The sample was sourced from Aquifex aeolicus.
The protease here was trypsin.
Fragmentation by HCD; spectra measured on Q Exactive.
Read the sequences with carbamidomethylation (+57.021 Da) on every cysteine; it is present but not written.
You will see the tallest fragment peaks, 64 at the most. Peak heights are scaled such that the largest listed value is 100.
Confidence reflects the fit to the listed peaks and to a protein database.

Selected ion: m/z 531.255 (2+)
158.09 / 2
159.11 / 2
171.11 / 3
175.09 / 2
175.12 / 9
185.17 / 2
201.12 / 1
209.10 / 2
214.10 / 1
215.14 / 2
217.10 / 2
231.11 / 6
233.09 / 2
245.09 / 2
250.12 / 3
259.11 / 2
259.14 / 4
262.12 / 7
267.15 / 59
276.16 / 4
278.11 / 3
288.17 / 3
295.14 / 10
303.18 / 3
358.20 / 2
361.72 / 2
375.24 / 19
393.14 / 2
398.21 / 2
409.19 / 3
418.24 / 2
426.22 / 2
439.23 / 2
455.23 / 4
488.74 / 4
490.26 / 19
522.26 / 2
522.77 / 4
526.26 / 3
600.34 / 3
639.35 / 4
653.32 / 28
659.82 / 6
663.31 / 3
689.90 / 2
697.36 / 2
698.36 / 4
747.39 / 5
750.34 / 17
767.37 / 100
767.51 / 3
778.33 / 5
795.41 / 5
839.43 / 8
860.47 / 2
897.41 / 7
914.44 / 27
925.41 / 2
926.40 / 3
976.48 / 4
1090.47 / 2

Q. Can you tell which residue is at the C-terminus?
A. R (arginine).

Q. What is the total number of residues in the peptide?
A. 8 residues in total.

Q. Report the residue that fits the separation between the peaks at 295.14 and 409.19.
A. Between the peaks lies a gap of 114.05, matching asparagine (N), for which the residue mass is 114.04.

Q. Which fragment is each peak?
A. 175.12: y1 | 276.16: y2 | 375.24: y3 | 490.26: y4 | 653.32: y5 | 767.37: y6 | 914.44: y7 | 295.14: b2 | 409.19: b3 | 158.09: y1-NH3 | 259.14: y2-NH3 | 358.20: y3-NH3 | 750.34: y6-NH3 | 897.41: y7-NH3 | 267.15: a2 | 201.12: VT internal | 250.12: NY-CO internal | 262.12: FN internal | 278.11: NY internal | 393.14: NYD internal

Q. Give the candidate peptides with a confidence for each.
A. FFNYDVTR
Confidence: 99%
Alternatives: none close
Likely co-fragmented peptide: EFGGEVHAEISYTR, charge 3, m/z 532.26; its peaks: 439.23: y3 | 526.26: y4 | 639.35: y5 | 839.43: y7 | 976.48: y8